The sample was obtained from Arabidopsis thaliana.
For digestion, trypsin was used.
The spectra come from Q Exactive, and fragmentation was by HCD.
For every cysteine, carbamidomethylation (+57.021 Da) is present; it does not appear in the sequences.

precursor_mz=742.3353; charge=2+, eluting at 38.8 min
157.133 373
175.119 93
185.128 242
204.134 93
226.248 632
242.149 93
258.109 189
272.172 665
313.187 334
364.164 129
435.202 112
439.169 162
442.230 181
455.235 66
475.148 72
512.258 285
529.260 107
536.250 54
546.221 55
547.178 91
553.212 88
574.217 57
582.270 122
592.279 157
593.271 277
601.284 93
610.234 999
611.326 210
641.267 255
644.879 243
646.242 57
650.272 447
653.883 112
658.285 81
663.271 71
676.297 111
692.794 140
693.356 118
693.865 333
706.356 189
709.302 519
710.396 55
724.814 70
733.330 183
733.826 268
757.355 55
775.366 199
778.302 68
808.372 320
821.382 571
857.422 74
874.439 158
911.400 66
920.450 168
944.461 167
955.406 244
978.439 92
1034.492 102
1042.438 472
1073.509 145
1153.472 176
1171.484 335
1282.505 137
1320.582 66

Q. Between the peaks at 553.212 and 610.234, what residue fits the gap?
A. A gap of 57.022 fits glycine (G), residue mass 57.021.

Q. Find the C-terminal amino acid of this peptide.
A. Residue: arginine (R).

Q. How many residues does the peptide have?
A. A total of 13 residues.

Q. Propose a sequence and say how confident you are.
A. ALQESM[Oxidation]VVGNS[Phospho]PR, probability 0.99

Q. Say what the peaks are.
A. [(610.234, "y5"), (272.172, "y2"), (709.302, "y6"), (1042.438, "y9"), (650.272, "y11++"), (157.133, "a2"), (1171.484, "y10"), (313.187, "b3"), (808.372, "y7"), (512.258, "y5-H3PO4"), (733.826, "precursor-NH3++"), (641.267, "y11-H2O++"), (955.406, "y8"), (185.128, "b2"), (611.326, "y6-H3PO4"), (775.366, "b7"), (258.109, "int. QE"), (733.330, "precursor-H2O++"), (442.230, "b4"), (1153.472, "y10-H2O"), (944.461, "y9-H3PO4"), (439.169, "y3"), (874.439, "b8"), (1073.509, "y10-H3PO4"), (1282.505, "y11-NH3"), (676.297, "b6"), (529.260, "b5"), (601.284, "y11-H3PO4++"), (175.119, "y1"), (242.149, "int. LQ"), (978.439, "y9-CH4SO"), (553.212, "y4"), (658.285, "b6-H2O"), (455.235, "y4-H3PO4"), (710.396, "y7-H3PO4"), (757.355, "b7-H2O")]

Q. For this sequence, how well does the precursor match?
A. m/z calculated: 742.3342. Resulting error: +1.5 ppm.

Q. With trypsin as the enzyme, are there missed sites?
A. No, none.